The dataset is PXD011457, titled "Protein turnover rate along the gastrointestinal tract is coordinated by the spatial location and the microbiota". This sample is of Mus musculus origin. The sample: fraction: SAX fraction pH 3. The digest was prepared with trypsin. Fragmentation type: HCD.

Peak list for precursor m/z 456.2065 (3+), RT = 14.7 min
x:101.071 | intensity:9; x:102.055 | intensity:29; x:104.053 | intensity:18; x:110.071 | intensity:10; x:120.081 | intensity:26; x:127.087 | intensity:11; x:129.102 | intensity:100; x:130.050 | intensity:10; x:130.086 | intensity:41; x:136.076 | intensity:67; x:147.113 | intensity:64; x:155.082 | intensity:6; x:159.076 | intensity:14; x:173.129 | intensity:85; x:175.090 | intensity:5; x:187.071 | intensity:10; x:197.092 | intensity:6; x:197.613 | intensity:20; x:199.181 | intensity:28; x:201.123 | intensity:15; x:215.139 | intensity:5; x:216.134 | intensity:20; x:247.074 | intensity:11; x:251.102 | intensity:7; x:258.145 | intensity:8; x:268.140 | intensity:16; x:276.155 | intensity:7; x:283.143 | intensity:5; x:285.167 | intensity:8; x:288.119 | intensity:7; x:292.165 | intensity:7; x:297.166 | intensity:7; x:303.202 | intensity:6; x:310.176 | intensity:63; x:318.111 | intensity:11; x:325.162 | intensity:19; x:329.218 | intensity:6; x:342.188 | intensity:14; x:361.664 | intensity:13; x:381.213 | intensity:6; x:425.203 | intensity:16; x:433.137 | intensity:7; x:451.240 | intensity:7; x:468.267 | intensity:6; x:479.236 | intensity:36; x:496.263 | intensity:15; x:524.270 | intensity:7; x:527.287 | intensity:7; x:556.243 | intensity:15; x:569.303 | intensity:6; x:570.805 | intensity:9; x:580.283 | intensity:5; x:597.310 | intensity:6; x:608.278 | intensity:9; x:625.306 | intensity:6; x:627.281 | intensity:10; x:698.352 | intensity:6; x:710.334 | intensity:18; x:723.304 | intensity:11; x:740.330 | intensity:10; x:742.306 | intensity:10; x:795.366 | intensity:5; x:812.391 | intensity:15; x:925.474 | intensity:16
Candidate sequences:
1) QRGPGEDAMDYK (prob. 99%)
PTMs: none
Elemental formula: C56H87N17O21S
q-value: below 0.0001
Protein: RAC-beta serine/threonine-protein kinase (Akt2, Q60823)
Taxon: Mus musculus
Measured neutral mass: 1365.598 Da
Marked peaks:
x:101.071 | intensity:9 | ion:a1; x:102.055 | intensity:29 | ion:immonium E; x:104.053 | intensity:18 | ion:immonium M; x:110.071 | intensity:10 | ion:?; x:120.081 | intensity:26 | ion:?; x:127.087 | intensity:11 | ion:int(GP-28); x:129.102 | intensity:100 | ion:y1-18; x:130.050 | intensity:10 | ion:?; x:130.086 | intensity:41 | ion:y1-17; x:136.076 | intensity:67 | ion:immonium Y; x:147.113 | intensity:64 | ion:y1; x:155.082 | intensity:6 | ion:int(GP); x:159.076 | intensity:14 | ion:int(GE-28); x:173.129 | intensity:85 | ion:?; x:175.090 | intensity:5 | ion:?; x:187.071 | intensity:10 | ion:int(GE); x:197.092 | intensity:6 | ion:?; x:197.613 | intensity:20 | ion:?; x:199.181 | intensity:28 | ion:?; x:201.123 | intensity:15 | ion:?; x:215.139 | intensity:5 | ion:?; x:216.134 | intensity:20 | ion:?; x:247.074 | intensity:11 | ion:int(MD); x:251.102 | intensity:7 | ion:?; x:258.145 | intensity:8 | ion:?; x:268.140 | intensity:16 | ion:b2-17; x:276.155 | intensity:7 | ion:?; x:283.143 | intensity:5 | ion:?; x:285.167 | intensity:8 | ion:b2; x:288.119 | intensity:7 | ion:?; x:292.165 | intensity:7 | ion:y2-18; x:297.166 | intensity:7 | ion:?; x:303.202 | intensity:6 | ion:?; x:310.176 | intensity:63 | ion:y2; x:318.111 | intensity:11 | ion:int(DAM); x:325.162 | intensity:19 | ion:b3-17; x:329.218 | intensity:6 | ion:?; x:342.188 | intensity:14 | ion:b3; x:361.664 | intensity:13 | ion:b7-18(2+); x:381.213 | intensity:6 | ion:?; x:425.203 | intensity:16 | ion:y3; x:433.137 | intensity:7 | ion:int(DAMD); x:451.240 | intensity:7 | ion:?; x:468.267 | intensity:6 | ion:a5; x:479.236 | intensity:36 | ion:b5-17; x:496.263 | intensity:15 | ion:b5; x:524.270 | intensity:7 | ion:?; x:527.287 | intensity:7 | ion:?; x:556.243 | intensity:15 | ion:y4; x:569.303 | intensity:6 | ion:?; x:570.805 | intensity:9 | ion:?; x:580.283 | intensity:5 | ion:?; x:597.310 | intensity:6 | ion:a6; x:608.278 | intensity:9 | ion:b6-17; x:625.306 | intensity:6 | ion:b6; x:627.281 | intensity:10 | ion:y5; x:698.352 | intensity:6 | ion:?; x:710.334 | intensity:18 | ion:?; x:723.304 | intensity:11 | ion:b7-17; x:740.330 | intensity:10 | ion:b7; x:742.306 | intensity:10 | ion:y6; x:795.366 | intensity:5 | ion:?; x:812.391 | intensity:15 | ion:?; x:925.474 | intensity:16 | ion:?
Further peaks fit a co-eluting peptide: IISKIENHEGVK (3+), giving 303.202 (y3), 569.303 (y5), 812.391 (y7), 925.474 (y8)